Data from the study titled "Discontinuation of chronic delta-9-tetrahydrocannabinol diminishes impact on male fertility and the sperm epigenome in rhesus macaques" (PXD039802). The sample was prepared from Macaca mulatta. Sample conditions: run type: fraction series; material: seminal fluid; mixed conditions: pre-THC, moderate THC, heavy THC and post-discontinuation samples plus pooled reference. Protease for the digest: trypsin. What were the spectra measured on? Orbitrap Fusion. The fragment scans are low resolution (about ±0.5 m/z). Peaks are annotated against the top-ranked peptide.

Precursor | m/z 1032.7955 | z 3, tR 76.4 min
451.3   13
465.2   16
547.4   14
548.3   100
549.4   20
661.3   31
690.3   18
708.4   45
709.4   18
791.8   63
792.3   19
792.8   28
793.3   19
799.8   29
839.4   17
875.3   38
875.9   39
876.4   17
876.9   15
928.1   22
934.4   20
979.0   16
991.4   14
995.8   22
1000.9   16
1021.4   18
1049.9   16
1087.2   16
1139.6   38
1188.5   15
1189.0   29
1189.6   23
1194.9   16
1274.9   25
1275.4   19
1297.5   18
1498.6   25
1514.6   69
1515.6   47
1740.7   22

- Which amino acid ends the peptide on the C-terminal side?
  Lysine [K].

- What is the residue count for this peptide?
  It contains 21 residues.

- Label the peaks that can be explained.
  451.3 y(1); 548.3 y(2); 708.4 y(3); 839.4 y(4); 791.8 y(11)^2; 465.2 b(1); 661.3 b(3); 934.4 b(5); 1021.4 b(6); 1297.5 b(8); 1514.6 b(10); 1740.7 b(12); 1000.9 b(15)^2; 1194.9 b(18)^2; 1274.9 b(19)^2; 690.3 y(3)-H2O; 991.4 b(15)-H2O^2; 793.3 a(4); 549.4 y(2) 13C; 709.4 y(3) 13C; 1515.6 b(10) 13C

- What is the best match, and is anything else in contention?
  [TMTpro]-C[Carbamidomethyl]PVC[Carbamidomethyl]LSM[Oxidation]EGC[Carbamidomethyl]PEGTTEEMC[Carbamidomethyl]PK[TMTpro], confident

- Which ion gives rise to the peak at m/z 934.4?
  The peak at m/z 934.4 is b(5): the first 5 residues (CPVCL), charge 1+.

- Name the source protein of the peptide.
  CD177 molecule (CD177, F7H098), residues 157 to 177; the same sequence is also encoded elsewhere (other genes: 1).